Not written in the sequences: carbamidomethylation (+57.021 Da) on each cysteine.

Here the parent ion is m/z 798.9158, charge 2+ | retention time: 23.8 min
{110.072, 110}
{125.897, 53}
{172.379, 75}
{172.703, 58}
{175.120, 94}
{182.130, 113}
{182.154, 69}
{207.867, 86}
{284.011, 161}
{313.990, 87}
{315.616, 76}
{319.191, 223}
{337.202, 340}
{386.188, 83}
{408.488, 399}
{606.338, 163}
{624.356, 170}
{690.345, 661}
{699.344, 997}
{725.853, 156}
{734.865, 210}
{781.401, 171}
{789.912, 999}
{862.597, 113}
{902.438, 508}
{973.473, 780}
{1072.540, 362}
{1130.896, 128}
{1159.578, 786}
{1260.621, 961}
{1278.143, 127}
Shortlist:
* KAHTSVANNEIQER (confidence 99%)
Formula: C65H109N23O24 | Matched intensity: 82% | Bond coverage: 8 of 13 | Source protein: Uncharacterized protein NKAPD1 (NKAPD1, Q6ZUT1) | Organism: Homo sapiens | Precursor neutral mass: 1595.817 Da | Order not shown by the fragments: N8-E13
Annotated peaks: 789.912 is precursor-H2O 2+ | 699.344 is y_12 2+ | 1260.621 is y_11 | 1159.578 is y_10 | 973.473 is y_8 | 690.345 is y_12-H2O 2+ | 902.438 is y_7 | 1072.540 is y_9 | 337.202 is b_3 | 319.191 is b_3-H2O | 734.865 is y_13 2+ | 624.356 is b_6 | 606.338 is b_6-H2O | 725.853 is y_13-H2O 2+ | 182.130 is b_2-H2O | 110.072 is immonium H | 175.120 is y_1

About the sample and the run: Origin (species): Homo sapiens. The digest was prepared with trypsin. Fragmented by HCD.